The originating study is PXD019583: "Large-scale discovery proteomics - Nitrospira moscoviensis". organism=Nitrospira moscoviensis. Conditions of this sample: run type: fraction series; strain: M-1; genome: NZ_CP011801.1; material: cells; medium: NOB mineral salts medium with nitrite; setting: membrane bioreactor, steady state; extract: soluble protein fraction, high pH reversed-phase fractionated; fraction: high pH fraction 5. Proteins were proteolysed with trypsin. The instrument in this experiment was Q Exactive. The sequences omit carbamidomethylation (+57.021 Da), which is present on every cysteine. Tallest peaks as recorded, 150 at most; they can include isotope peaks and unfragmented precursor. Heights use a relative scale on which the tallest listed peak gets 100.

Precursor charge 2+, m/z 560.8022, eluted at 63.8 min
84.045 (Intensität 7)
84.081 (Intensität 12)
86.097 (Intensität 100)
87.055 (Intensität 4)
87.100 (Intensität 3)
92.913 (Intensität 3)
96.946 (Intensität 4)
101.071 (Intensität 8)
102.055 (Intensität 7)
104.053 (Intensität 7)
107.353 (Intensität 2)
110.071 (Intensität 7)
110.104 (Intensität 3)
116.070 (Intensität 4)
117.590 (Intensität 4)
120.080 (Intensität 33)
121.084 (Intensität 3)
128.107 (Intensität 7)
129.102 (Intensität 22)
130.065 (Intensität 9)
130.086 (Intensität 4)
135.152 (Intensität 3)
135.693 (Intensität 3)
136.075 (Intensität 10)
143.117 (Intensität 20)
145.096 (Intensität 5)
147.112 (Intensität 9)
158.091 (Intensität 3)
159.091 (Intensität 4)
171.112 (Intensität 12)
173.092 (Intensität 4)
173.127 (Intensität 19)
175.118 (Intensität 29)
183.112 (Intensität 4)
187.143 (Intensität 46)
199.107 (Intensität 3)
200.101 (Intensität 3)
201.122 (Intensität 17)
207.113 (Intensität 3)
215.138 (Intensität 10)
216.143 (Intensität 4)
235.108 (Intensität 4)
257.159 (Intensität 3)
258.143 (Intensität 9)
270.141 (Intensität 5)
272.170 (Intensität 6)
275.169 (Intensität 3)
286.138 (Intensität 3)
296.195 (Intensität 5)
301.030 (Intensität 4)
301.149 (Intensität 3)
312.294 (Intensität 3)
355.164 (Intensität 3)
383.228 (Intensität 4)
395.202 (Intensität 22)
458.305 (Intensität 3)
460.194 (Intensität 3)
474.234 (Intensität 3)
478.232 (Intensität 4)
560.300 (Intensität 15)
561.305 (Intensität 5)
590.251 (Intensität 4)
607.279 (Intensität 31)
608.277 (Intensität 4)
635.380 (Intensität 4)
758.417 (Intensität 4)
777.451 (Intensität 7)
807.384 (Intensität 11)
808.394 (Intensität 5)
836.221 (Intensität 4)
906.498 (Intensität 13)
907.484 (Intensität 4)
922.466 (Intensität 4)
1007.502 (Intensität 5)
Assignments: imm L/I (86.097) | y5 (607.279) | y1 (175.118) | y3 (395.202) | a2 (173.127) | b2 (201.122) | y7 (807.384) | imm Y (136.075) | b3-H2O (296.195) | y7 M+1 (808.394) | y9 (1007.502) | y5-NH3 (590.251) | b4-H2O (383.228) | y5 M+1 (608.277) | b2-H2O (183.112) | y1-NH3 (158.091) | imm L/I M+1 (87.100)
Best hit: LSLSLPDGYR [0.99]
Modified residues: none; Chemical formula: C50H81N13O16; Error: -2.3 ppm; Backbone bonds with an ion: 6 of 9; Source protein: SAM-dependent methyltransferase (NITMOv2_0544, A0A0K2G7S4); Protein positions: 216-225; Protein's organism: Nitrospira moscoviensis; Measured neutral mass: 1119.590 Da; Order taken from the database: S4-L5, P6-D7, G8-Y9